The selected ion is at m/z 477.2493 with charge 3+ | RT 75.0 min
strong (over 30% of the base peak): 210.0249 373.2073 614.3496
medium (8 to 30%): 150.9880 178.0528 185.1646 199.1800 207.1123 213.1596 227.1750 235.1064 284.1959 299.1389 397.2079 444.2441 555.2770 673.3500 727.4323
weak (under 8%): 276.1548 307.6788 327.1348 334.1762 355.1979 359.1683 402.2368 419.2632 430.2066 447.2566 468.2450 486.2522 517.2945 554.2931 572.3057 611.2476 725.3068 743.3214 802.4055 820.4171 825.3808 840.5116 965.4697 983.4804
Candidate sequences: {"LVAYYFTQAPEK": "99%"}
Formula: C69H100N14O19
Theoretical neutral mass: 1428.7289 Da
Precursor error: -2.0 ppm
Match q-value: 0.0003
Order not fixed by the main ion series: L1-V2, E11-K12
Ions assigned: 185.1646 = a2+ | 213.1596 = b2+ | 276.1548 = y2+ | 284.1959 = b3+ | 334.1762 = internal-VAY | 355.1979 = y3-H2O+ | 373.2073 = y3+ | 419.2632 = a4+ | 444.2441 = y4+ | 447.2566 = b4+ | 554.2931 = y5-H2O+ | 555.2770 = y5-NH3+ | 572.3057 = y5+ | 673.3500 = y6+ | 802.4055 = y7-H2O+ | 820.4171 = y7+ | 965.4697 = y8-H2O+ | 983.4804 = y8+

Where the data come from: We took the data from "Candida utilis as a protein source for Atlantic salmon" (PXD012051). Derived from Salmo salar. Experimental condition: material: blood plasma. Digested with trypsin. Instrument of acquisition: Q Exactive.